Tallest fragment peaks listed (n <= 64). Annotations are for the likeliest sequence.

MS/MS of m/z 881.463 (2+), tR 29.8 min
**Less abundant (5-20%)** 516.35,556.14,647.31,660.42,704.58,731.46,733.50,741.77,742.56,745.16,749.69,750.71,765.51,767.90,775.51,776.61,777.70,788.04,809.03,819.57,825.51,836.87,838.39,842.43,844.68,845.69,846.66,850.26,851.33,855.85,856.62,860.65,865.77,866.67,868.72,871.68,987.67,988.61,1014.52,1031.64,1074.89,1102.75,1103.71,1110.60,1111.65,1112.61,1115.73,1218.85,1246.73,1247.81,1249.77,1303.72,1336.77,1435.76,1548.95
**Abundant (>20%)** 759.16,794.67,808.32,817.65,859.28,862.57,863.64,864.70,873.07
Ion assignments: 516.35 -> y5, 647.31 -> y6, 660.42 -> b5, 731.46 -> b6, 759.16 -> b13^2, 775.51 -> y7, 842.43 -> b7-NH3, 987.67 -> b8, 988.61 -> b8 13C, 1014.52 -> y9-NH3, 1031.64 -> y9, 1102.75 -> y10, 1103.71 -> y10 13C, 1115.73 -> b9, 1218.85 -> a10, 1246.73 -> b10, 1247.81 -> b10 13C, 1249.77 -> y11, 1303.72 -> b11, 1336.77 -> y12, 1435.76 -> y13, 1548.95 -> y14
What it could be:
1. [Carbamidomethyl]-RLVSFAQQQMGGRVQ: 80%

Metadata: The analysed material came from Bacillus subtilis subsp. subtilis str. 168. Sample details: strain: 168 trp+; material: cells (intracellular proteins); extract: Lys-C digest; method: LTQ Orbitrap Elite, CID. Which fragmentation method? CID. Fragments were measured at unit resolution, so match them within 0.5 m/z.